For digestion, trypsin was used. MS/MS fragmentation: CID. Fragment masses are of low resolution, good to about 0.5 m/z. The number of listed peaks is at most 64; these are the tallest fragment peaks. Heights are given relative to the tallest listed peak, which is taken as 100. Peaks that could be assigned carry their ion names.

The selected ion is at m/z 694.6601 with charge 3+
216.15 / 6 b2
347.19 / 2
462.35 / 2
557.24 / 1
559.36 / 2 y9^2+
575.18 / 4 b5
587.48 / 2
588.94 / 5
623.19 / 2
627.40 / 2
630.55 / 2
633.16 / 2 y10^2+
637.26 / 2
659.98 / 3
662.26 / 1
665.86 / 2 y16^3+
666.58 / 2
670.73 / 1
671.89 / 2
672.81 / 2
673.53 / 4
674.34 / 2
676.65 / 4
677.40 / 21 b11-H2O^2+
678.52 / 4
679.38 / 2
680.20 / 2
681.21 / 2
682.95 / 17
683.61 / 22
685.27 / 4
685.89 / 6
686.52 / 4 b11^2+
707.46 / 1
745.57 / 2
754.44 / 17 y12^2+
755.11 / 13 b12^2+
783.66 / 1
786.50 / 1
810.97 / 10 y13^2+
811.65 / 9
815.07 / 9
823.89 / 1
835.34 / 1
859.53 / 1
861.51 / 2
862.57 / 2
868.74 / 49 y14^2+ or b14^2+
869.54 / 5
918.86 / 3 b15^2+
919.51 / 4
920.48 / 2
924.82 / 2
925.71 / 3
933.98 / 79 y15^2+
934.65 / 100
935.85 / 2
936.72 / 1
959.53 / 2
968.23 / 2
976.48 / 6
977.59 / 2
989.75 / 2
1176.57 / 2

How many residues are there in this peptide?
A total of 17 residues.

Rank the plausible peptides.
{"SQMDIDQFYNEHQVTVK": "99%"}

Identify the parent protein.
RNA helicase (CGI_10014473, K1QT21), residues 102 to 118.

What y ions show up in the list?
y9, y10, y12, y13, y15 and y16.

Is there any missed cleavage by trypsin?
None present.